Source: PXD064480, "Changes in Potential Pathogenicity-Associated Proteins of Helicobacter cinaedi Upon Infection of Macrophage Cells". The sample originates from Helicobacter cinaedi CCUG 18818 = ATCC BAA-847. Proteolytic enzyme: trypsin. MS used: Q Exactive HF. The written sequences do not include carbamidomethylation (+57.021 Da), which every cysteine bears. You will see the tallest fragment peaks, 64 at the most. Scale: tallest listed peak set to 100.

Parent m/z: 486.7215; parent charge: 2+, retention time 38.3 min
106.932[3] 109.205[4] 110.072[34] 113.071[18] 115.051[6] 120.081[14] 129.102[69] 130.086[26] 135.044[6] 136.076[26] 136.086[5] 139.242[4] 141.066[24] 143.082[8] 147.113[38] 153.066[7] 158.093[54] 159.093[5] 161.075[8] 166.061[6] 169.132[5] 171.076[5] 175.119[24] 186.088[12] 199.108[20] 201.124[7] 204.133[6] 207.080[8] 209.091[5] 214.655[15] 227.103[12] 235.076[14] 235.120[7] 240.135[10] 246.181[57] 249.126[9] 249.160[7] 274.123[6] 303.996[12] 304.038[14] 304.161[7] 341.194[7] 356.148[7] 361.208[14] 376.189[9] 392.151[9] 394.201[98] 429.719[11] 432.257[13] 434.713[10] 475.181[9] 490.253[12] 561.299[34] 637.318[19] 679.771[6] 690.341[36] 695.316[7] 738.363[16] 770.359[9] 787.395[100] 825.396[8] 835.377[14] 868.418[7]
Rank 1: M[Oxidation]STFEDVK
Est. probability: 99%
Competing matches: none close
Calculated mass: 971.4270 Da
Mass error: +1.5 ppm
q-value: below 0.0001
Protein: Acyl carrier protein (acpP, A0ABN0BBZ6)
Neutral mass: 971.428 Da
Order not shown by the fragments: none
Fragment matches: y1-H2O 129.102, y2 246.181, y1 147.113, y1-NH3 130.086, y5 637.318, y6 738.363, b2 235.076, y3 361.208, F immonium 120.081, y4 490.253, y7 825.396, a2 207.080, b2-CH4SO 171.076